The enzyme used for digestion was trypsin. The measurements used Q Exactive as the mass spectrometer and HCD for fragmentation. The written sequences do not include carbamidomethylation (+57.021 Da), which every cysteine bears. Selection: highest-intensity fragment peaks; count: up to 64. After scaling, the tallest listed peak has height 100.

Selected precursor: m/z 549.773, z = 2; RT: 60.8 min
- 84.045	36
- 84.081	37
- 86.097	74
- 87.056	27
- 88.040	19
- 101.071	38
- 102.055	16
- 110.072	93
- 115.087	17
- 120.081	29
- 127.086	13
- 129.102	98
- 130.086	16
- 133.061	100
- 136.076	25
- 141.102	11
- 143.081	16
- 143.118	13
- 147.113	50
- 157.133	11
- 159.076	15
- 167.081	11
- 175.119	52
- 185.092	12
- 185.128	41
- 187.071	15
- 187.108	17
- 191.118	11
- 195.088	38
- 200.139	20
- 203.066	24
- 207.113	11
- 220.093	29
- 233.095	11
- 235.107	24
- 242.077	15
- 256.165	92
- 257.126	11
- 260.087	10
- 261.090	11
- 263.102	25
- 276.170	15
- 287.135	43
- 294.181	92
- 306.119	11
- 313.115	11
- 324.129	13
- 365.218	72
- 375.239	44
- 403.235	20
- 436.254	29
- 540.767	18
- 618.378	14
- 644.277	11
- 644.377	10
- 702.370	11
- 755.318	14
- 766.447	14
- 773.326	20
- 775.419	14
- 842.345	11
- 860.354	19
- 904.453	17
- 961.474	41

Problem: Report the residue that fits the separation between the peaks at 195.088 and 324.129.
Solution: Peak-to-peak difference 129.041; matches glutamate (E), residue mass 129.043.

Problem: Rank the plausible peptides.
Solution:
* HGEMAGVIER [99%]

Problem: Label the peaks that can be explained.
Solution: 84.045 [immonium E-18] | 86.097 [immonium L/I] | 102.055 [immonium E] | 110.072 [immonium H] | 175.119 [y1] | 195.088 [b2] | 287.135 [y2-17] | 306.119 [b3-18] | 324.129 [b3] | 540.767 [precursor-18^2] | 644.377 [y6] | 775.419 [y7] | 904.453 [y8] | 961.474 [y9]

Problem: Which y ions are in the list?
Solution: y1, y6, y7, y8 and y9.

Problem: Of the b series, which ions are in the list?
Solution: b2 and b3.

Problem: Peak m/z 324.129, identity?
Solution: m/z 324.129 = b3; the first 3 residues (HGE), charge 1+.

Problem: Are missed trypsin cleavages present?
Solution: Missed cleavages: none.